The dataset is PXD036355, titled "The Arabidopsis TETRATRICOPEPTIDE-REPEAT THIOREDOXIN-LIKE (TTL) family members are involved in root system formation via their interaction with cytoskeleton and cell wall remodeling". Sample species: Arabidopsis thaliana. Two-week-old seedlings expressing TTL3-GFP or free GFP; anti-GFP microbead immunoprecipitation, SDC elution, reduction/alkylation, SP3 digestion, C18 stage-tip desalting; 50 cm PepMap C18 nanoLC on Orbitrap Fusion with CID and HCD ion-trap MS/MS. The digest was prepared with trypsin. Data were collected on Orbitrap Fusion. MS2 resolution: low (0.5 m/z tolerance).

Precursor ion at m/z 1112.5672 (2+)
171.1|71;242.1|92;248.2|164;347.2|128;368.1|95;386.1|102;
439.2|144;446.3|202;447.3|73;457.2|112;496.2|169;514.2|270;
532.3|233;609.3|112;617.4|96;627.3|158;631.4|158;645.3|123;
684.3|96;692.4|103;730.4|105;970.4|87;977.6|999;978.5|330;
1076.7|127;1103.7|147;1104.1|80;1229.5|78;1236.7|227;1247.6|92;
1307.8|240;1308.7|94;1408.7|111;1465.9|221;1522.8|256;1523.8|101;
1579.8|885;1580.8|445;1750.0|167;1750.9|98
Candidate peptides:
  STASGAGIGGGTAC[Carbamidomethyl]VPSTFVVVTK [firm]
Formula: C95H158N26O33S
Theoretical neutral mass: 2223.1205 Da
Error: -0.3 ppm
Intensity explained: 88%
Bond coverage: 13 of 23
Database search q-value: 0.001
Order not shown by the fragments: S1-A6, P16-T18, F19-V20, T23-K24
Explained peaks:
171.1 b2-H2O
242.1 b3-H2O
248.2 y2
347.2 y3 or b4
386.1 b5-H2O
446.3 y4
457.2 b6-H2O
514.2 b7-H2O
532.3 b7
617.4 a8
627.3 b8-H2O
645.3 b8
684.3 b9-H2O
692.4 y6
970.4 b13-H2O
977.6 y9
978.5 y9 isotope
1076.7 y10
1103.7 parent-H2O 2+
1229.5 b15-H2O
1236.7 y11
1247.6 b15
1307.8 y12
1308.7 y12 isotope
1408.7 y13
1465.9 y14
1522.8 y15
1523.8 y15 isotope
1579.8 y16
1580.8 y16 isotope
1750.0 y18
1750.9 y18 isotope